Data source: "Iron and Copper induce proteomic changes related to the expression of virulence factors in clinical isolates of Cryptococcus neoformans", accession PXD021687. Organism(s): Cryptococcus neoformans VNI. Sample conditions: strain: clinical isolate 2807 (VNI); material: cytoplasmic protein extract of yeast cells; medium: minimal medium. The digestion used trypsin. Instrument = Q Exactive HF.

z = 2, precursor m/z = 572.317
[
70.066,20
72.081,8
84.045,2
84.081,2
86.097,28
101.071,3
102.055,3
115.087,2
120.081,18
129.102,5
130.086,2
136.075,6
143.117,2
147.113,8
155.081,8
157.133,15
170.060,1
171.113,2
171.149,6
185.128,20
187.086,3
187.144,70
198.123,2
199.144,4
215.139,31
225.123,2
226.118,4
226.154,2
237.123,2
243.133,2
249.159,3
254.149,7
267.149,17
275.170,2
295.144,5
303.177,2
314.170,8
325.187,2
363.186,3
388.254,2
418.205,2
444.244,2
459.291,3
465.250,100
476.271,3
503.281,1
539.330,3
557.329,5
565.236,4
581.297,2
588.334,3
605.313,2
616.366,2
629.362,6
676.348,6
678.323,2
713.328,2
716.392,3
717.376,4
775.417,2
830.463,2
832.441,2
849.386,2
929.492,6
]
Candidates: {"TLPGVAELSEK": "99%"}
Bond coverage: 8 of 10; Protein match: Phosphoglycerate kinase (CNAG_03358, J9VQN8); Position in protein: 406-416
Assignments:
[
70.066,20 immonium P
72.081,8 immonium V
84.045,2 immonium E-H2O
84.081,2 immonium K-NH3
86.097,28 immonium L/I
101.071,3 ?
102.055,3 immonium E
115.087,2 ?
120.081,18 ?
129.102,5 y1-H2O
130.086,2 y1-NH3
136.075,6 ?
143.117,2 int. VA-CO
147.113,8 y1
155.081,8 int. PG
157.133,15 ?
170.060,1 ?
171.113,2 int. VA
171.149,6 ?
185.128,20 ?
187.086,3 ?
187.144,70 a2
198.123,2 ?
199.144,4 ?
215.139,31 b2
225.123,2 int. EL-H2O
226.118,4 ?
226.154,2 ?
237.123,2 ?
243.133,2 int. EL
249.159,3 ?
254.149,7 int. PGV
267.149,17 ?
275.170,2 ?
295.144,5 ?
303.177,2 ?
314.170,8 int. AEL
325.187,2 int. PGVA
363.186,3 y3
388.254,2 ?
418.205,2 ?
444.244,2 ?
459.291,3 ?
465.250,100 y9++
476.271,3 y4
503.281,1 ?
539.330,3 ?
557.329,5 ?
565.236,4 ?
581.297,2 ?
588.334,3 ?
605.313,2 y5
616.366,2 ?
629.362,6 ?
676.348,6 y6
678.323,2 ?
713.328,2 ?
716.392,3 ?
717.376,4 ?
775.417,2 y7
830.463,2 ?
832.441,2 y8
849.386,2 ?
929.492,6 y9
]
Probable co-eluting peptide: FFGNLM(ox)DAGR (2+, m/z 572.27): b2 295.144, y3 303.177, y4 418.205, y5 565.236, y6 678.323, y8 849.386